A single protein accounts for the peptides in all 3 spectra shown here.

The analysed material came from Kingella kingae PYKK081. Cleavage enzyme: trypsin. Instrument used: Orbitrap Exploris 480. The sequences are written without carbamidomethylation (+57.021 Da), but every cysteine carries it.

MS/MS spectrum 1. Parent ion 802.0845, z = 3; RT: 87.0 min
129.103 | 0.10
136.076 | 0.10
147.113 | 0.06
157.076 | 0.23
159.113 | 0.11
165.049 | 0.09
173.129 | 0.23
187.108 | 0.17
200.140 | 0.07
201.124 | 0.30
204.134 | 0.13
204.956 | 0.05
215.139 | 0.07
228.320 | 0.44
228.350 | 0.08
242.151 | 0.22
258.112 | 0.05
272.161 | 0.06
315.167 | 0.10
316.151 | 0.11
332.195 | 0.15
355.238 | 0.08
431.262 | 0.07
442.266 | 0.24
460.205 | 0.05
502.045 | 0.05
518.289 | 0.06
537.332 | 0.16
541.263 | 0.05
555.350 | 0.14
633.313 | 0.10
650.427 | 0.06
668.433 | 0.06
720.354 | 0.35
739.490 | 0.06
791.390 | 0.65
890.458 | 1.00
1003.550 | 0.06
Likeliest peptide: TVLQILAQESGM[+15.9949]NIVASDSVQGK (99%)
Assigned peaks: y1-H2O (129.103); y1 (147.113); a2 (173.129); y2-NH3 (187.108); b2 (201.124); y2 (204.134); int LQ (242.151); y3-NH3 (315.167); y3 (332.195); y4 (431.262); b4 (442.266); y5 (518.289); b5 (555.350); b6-H2O (650.427); b6 (668.433); y7 (720.354); y8 (791.390); y9 (890.458); y10 (1003.550)

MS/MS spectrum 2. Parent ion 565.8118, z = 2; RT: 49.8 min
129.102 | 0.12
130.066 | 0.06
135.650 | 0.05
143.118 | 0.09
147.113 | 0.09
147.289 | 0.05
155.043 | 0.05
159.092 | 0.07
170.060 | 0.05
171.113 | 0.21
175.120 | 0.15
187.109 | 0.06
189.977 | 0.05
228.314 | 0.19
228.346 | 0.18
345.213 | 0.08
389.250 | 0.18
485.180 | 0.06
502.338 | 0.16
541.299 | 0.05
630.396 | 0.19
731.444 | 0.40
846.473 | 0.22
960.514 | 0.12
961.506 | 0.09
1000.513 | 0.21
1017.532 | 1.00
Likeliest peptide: IGNDTQITIR (99%)
Assigned peaks: a2 (143.118); b2 (171.113); y1 (175.120); y3 (389.250); y4 (502.338); y5 (630.396); y6 (731.444); y7 (846.473); y8 (960.514); y9-NH3 (1000.513); y9 (1017.532)

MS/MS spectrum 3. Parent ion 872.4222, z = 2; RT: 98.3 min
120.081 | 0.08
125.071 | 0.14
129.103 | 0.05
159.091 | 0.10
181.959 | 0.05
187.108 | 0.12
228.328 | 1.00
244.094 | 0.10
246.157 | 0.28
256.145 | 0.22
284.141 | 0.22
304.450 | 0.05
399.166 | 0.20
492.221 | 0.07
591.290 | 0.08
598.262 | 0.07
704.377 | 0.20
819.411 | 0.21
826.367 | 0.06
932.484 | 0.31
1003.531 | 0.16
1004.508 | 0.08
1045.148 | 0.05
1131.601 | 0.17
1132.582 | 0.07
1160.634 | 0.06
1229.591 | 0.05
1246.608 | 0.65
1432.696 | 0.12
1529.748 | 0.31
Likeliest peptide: DVPWDQALDLVMDAR (99%)
Assigned peaks: immonium W (159.091); a2 (187.108); int DQ (244.094); y2 (246.157); int PW-CO (256.145); int PW (284.141); int PWD (399.166); y4 (492.221); y5 (591.290); int PWDQA (598.262); y6 (704.377); y7 (819.411); y8 (932.484); y9 (1003.531); y10 (1131.601); y11-NH3 (1229.591); y11 (1246.608); y12 (1432.696); y13 (1529.748)

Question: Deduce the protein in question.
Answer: Type IV pilus biogenesis and competence protein pilQ (pilQ, A0AAX2J4L8).

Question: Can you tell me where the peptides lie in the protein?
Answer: IGNDTQITIR (223-232), TVLQILAQESGMNIVASDSVQGK (288-310), DVPWDQALDLVMDAR (317-331).

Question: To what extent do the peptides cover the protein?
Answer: 48 of 700 residues, which is 7%.